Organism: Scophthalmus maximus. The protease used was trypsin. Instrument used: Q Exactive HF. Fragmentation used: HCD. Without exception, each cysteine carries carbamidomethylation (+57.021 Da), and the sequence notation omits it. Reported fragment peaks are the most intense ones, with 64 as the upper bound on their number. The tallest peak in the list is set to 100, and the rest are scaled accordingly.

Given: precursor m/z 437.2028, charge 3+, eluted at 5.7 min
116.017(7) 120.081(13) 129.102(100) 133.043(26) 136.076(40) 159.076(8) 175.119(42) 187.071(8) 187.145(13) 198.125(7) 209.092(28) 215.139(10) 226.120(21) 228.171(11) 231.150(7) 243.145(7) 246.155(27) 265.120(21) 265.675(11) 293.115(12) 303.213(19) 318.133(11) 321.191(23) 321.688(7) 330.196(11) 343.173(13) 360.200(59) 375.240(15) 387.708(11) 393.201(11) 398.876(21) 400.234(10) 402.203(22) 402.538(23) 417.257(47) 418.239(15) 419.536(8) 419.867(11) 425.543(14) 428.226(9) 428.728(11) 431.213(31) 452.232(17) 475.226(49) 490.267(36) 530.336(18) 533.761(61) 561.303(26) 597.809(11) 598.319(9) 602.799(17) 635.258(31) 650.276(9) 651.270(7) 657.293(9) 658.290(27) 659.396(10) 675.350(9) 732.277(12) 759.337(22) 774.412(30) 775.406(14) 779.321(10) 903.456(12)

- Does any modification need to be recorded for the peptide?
  No.

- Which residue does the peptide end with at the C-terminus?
  Arginine, R.

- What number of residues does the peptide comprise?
  11 residues.

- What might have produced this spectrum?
  KVFDANCDNAR, near certain

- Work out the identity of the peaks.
  Imm-F at 120.08, Imm-C(cam) at 133.04, y1 at 175.12, b2 at 228.17, y2 at 246.16, y5++ at 318.13, y3-NH3 at 343.17, y3 at 360.20, b3 at 375.24, y4 at 475.23, b4 at 490.27, b5 at 561.30, y5 at 635.26, b6 at 675.35, y6-NH3 at 732.28
Looks chimeric with: NKYEDEINKR, 3+, precursor 436.89. Ions: b2 at 243.15, y2 at 303.21, y3 at 417.26, b5 at 650.28, y6 at 774.41, b6 at 779.32, y7 at 903.46